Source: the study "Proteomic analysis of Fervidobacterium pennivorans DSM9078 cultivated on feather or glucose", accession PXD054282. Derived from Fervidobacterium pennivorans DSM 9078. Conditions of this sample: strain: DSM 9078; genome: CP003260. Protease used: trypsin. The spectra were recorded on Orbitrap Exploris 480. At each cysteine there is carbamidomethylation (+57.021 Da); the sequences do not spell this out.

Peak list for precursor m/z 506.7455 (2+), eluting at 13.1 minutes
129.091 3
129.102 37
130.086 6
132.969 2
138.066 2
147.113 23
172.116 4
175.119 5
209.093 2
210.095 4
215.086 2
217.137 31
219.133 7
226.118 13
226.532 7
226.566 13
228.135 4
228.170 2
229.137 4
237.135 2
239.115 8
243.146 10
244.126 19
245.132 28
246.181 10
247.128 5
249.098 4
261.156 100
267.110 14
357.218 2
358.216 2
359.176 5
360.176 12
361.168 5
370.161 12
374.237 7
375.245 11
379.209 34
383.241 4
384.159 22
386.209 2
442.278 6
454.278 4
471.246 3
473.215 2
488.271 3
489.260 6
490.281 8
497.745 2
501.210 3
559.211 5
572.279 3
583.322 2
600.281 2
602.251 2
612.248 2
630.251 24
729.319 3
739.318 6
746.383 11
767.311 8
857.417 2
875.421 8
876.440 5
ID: HEYEAHVK (almost certain)
PTMs: none
Elemental formula: C45H65N13O14
Calculated monoisotopic mass: 1011.4774 Da
Precursor error: -0.9 ppm
Intensity explained: 34%
Backbone bonds with an ion: 7 of 7
Protein's organism: Fervidobacterium pennivorans
Residues whose order the peaks leave open: none
Fragment annotation:
129.091 3 unassigned
129.102 37 y1-H2O
130.086 6 y1-NH3
132.969 2 unassigned
138.066 2 unassigned
147.113 23 y1
172.116 4 unassigned
175.119 5 unassigned
209.093 2 unassigned
210.095 4 unassigned
215.086 2 unassigned
217.137 31 unassigned
219.133 7 unassigned
226.118 13 unassigned
226.532 7 unassigned
226.566 13 unassigned
228.135 4 unassigned
228.170 2 y2-H2O
229.137 4 unassigned
237.135 2 unassigned
239.115 8 a2
243.146 10 unassigned
244.126 19 unassigned
245.132 28 unassigned
246.181 10 y2
247.128 5 unassigned
249.098 4 b2-H2O
261.156 100 unassigned
267.110 14 b2
357.218 2 unassigned
358.216 2 unassigned
359.176 5 unassigned
360.176 12 unassigned
361.168 5 unassigned
370.161 12 unassigned
374.237 7 unassigned
375.245 11 unassigned
379.209 34 unassigned
383.241 4 y3
384.159 22 b6 2+
386.209 2 unassigned
442.278 6 unassigned
454.278 4 y4
471.246 3 unassigned
473.215 2 unassigned
488.271 3 unassigned
489.260 6 unassigned
490.281 8 unassigned
497.745 2 prec-H2O 2+
501.210 3 internal-YEAH
559.211 5 b4
572.279 3 unassigned
583.322 2 y5
600.281 2 unassigned
602.251 2 unassigned
612.248 2 unassigned
630.251 24 b5
729.319 3 unassigned
739.318 6 a6
746.383 11 y6
767.311 8 b6
857.417 2 y7-H2O
875.421 8 y7
876.440 5 unassigned